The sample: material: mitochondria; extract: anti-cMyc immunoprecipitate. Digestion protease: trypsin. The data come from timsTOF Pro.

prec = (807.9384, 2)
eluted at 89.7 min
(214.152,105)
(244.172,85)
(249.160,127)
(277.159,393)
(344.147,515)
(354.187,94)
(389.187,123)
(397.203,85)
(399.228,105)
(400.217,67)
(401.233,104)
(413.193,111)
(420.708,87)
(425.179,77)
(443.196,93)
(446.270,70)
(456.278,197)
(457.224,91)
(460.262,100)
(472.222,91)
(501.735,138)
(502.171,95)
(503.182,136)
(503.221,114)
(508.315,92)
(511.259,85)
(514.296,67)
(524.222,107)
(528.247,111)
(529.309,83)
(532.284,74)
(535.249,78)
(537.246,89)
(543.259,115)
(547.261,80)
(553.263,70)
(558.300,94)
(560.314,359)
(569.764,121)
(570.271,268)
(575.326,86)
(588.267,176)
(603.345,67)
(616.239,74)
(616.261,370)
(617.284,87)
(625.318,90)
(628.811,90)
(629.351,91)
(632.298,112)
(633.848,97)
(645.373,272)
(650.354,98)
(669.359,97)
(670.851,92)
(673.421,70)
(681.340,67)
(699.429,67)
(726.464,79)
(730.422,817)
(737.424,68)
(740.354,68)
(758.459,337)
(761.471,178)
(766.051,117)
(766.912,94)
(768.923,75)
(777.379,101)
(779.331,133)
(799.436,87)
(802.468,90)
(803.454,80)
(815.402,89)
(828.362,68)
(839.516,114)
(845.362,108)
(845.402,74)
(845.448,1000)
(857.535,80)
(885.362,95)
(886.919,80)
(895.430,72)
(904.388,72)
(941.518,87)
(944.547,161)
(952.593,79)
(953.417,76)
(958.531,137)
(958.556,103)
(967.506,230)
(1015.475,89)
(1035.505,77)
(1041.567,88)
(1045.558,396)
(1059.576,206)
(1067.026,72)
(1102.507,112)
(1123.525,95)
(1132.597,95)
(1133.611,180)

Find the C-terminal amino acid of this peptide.
R, that is, arginine.

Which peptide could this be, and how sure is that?
1. LDDIVDSVLATGIQR [near certain]

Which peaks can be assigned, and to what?
b3 at 344.147, y7 at 758.459, y6 at 645.373, y10 at 1059.576, y9 at 944.547, y8-H2O at 839.516, y3-NH3 at 399.228, b4 at 457.224, b10 at 1041.567, parent-NH3(2+) at 799.436, y8 at 857.535, b7-H2O at 740.354

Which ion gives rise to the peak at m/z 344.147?
Identity of m/z 344.147: b3 - the first 3 residues (LDD), charge 1+.